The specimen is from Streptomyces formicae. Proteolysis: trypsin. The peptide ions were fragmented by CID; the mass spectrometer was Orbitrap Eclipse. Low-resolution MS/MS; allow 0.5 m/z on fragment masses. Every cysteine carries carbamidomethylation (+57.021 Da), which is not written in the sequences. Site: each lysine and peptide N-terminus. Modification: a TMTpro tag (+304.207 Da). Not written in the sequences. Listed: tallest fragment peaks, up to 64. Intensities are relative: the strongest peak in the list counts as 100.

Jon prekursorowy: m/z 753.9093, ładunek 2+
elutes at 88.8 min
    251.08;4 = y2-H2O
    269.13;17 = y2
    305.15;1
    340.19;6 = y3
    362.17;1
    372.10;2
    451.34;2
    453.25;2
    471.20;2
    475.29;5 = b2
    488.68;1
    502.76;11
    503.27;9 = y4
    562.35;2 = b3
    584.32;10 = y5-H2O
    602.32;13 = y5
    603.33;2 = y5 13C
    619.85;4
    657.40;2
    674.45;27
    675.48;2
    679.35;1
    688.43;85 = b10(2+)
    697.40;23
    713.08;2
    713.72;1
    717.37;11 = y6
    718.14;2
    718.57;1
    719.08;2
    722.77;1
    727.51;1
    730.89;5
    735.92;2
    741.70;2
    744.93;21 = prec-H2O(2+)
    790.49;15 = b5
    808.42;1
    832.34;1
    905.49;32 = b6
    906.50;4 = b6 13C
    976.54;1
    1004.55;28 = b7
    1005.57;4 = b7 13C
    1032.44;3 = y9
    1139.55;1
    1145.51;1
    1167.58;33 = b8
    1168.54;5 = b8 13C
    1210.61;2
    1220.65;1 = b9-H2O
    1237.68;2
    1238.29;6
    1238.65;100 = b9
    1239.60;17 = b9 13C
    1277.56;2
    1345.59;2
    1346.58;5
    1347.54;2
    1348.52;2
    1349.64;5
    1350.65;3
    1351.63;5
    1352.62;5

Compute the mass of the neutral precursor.
It is 1505.804 Da, since (m/z − 1.00728) × 2 gives that value.

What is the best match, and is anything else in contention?
GISLDDVYAHL
Confidence in the match: 99%